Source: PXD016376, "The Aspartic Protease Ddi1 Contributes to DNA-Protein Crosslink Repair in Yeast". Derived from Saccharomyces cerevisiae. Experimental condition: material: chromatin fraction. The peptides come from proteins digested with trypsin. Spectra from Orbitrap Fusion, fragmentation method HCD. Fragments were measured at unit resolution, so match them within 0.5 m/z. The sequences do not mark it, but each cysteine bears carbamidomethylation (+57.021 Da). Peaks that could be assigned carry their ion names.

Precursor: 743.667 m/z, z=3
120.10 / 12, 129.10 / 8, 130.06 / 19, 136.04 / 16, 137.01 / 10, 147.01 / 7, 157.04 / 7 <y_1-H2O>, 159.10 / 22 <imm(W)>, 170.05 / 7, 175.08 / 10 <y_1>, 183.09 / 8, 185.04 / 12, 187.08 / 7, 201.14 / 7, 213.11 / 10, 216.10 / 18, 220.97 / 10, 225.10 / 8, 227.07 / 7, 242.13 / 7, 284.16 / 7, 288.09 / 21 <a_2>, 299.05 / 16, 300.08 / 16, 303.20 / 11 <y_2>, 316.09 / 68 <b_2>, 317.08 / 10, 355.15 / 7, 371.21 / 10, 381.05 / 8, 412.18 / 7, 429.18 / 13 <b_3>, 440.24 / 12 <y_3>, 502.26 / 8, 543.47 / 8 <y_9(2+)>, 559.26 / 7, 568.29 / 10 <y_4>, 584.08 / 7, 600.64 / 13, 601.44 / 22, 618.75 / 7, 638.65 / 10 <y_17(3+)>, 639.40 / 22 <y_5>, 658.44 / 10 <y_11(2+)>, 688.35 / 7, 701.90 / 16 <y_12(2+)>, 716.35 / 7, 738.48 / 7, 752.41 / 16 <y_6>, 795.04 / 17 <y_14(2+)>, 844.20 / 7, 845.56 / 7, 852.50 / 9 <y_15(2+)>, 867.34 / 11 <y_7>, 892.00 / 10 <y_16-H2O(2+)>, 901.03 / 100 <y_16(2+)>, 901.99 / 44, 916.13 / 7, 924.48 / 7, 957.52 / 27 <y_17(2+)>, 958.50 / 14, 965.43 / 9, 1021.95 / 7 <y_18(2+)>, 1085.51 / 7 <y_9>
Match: WELPDSVSDDSMDLAQHQR (99%)
PTMs: none | Protein: Protein phosphatase 2C homolog 1 (PTC1, P35182) | Location: 123-141 | Protein's organism: Saccharomyces cerevisiae